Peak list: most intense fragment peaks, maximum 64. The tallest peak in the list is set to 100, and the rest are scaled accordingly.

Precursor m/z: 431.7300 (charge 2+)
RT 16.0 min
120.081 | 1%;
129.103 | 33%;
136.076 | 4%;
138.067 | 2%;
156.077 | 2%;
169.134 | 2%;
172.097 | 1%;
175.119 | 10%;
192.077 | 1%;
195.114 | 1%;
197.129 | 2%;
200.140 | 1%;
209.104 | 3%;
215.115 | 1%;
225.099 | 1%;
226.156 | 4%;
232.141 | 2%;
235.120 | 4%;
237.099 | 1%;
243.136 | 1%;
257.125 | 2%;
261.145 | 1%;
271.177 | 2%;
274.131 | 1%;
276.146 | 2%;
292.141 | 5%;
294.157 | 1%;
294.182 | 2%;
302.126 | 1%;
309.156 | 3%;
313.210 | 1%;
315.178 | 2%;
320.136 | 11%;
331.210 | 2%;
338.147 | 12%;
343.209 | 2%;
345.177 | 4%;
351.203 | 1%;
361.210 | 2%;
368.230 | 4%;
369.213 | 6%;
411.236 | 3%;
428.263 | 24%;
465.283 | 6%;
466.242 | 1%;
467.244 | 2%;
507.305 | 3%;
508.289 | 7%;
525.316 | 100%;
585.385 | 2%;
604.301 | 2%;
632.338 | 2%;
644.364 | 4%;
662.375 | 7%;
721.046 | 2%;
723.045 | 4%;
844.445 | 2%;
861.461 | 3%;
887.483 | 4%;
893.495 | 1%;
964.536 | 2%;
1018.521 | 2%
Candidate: EAHPPVGR (99%)
PTMs: none | Molecular formula: C37H59N13O11 | Error: -0.3 ppm | Share of listed intensity explained: 59% | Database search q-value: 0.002 | Species: Homo sapiens
Ions assigned:
120.081 | 1% "n/a";
129.103 | 33% "n/a";
136.076 | 4% "n/a";
138.067 | 2% "n/a";
156.077 | 2% "n/a";
169.134 | 2% "int(PV-CO)";
172.097 | 1% "n/a";
175.119 | 10% "y1";
192.077 | 1% "n/a";
195.114 | 1% "int(PP)";
197.129 | 2% "int(PV)";
200.140 | 1% "n/a";
209.104 | 3% "int(AH)";
215.115 | 1% "y2-NH3";
225.099 | 1% "n/a";
226.156 | 4% "n/a";
232.141 | 2% "y2";
235.120 | 4% "int(HP)";
237.099 | 1% "n/a";
243.136 | 1% "n/a";
257.125 | 2% "n/a";
261.145 | 1% "n/a";
271.177 | 2% "n/a";
274.131 | 1% "n/a";
276.146 | 2% "n/a";
292.141 | 5% "n/a";
294.157 | 1% "n/a";
294.182 | 2% "int(PPV)";
302.126 | 1% "n/a";
309.156 | 3% "n/a";
313.210 | 1% "n/a";
315.178 | 2% "n/a";
320.136 | 11% "b3-H2O";
331.210 | 2% "y3";
338.147 | 12% "b3";
343.209 | 2% "n/a";
345.177 | 4% "n/a";
351.203 | 1% "int(PPVG)";
361.210 | 2% "n/a";
368.230 | 4% "n/a";
369.213 | 6% "n/a";
411.236 | 3% "y4-NH3";
428.263 | 24% "y4";
465.283 | 6% "n/a";
466.242 | 1% "n/a";
467.244 | 2% "n/a";
507.305 | 3% "n/a";
508.289 | 7% "y5-NH3";
525.316 | 100% "y5";
585.385 | 2% "n/a";
604.301 | 2% "n/a";
632.338 | 2% "n/a";
644.364 | 4% "n/a";
662.375 | 7% "y6";
721.046 | 2% "n/a";
723.045 | 4% "n/a";
844.445 | 2% "n/a";
861.461 | 3% "n/a";
887.483 | 4% "n/a";
893.495 | 1% "n/a";
964.536 | 2% "n/a";
1018.521 | 2% "n/a"

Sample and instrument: The origin of the sample is Homo sapiens. Conditions of this sample: material: lung tumor tissue; clinical group: non-small cell lung carcinoma; extract: MHC class I immunoprecipitation (W6/32), eluted peptides. Undigested sample; no protease applied. The experiment used orbitrap as its mass spectrometer.